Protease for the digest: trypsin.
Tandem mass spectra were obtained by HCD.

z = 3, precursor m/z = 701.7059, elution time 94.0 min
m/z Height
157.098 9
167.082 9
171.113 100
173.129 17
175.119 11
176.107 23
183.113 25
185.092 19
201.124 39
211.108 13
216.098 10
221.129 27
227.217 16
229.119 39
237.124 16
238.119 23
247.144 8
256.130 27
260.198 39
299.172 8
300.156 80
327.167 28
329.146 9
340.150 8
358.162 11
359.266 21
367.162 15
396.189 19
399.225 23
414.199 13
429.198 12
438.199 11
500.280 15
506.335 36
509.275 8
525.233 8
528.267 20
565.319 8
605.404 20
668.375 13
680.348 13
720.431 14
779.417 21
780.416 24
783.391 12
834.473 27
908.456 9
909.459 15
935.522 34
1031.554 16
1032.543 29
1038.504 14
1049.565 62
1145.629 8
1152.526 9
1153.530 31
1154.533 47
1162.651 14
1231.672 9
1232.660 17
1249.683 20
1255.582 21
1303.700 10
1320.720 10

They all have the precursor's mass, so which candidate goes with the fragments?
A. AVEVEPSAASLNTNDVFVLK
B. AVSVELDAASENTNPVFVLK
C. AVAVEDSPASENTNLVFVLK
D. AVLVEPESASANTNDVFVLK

Best fit: A
Matching the b and y ions to the spectrum gives 16 for A, 5 for B, 5 for C and 9 for D.

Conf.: 0.99
Ions assigned: 171.113 [b2], 300.156 [b3], 1049.565 [y9], 260.198 [y2], 229.119 [int. VE], 201.124 [int. SL], 506.335 [y4], 935.522 [y8], 1032.543 [y9-NH3], 327.167 [int. PSAA], 256.130 [int. PSA], 834.473 [y7], 183.113 [int. SL-H2O], 399.225 [b4], 238.119 [int. PSA-H2O], 779.417 [y15-H2O^2], 359.266 [y3], 1249.683 [y11], 528.267 [b5], 605.404 [y5], 185.092 [int. PS], 173.129 [int. SL-CO], 1232.660 [y11-NH3], 1031.554 [y9-H2O], 720.431 [y6], 1162.651 [y10], 414.199 [int. PSAAS], 211.108 [int. VE-H2O], 783.391 [b8], 358.162 [int. EVE], 1320.720 [y12], 1303.700 [y12-NH3], 216.098 [int. NT], 329.146 [int. NDV], 167.082 [int. PS-H2O], 1231.672 [y11-H2O], 157.098 [int. PS-CO], 1145.629 [y10-NH3], 340.150 [int. EVE-H2O], 247.144 [int. VF]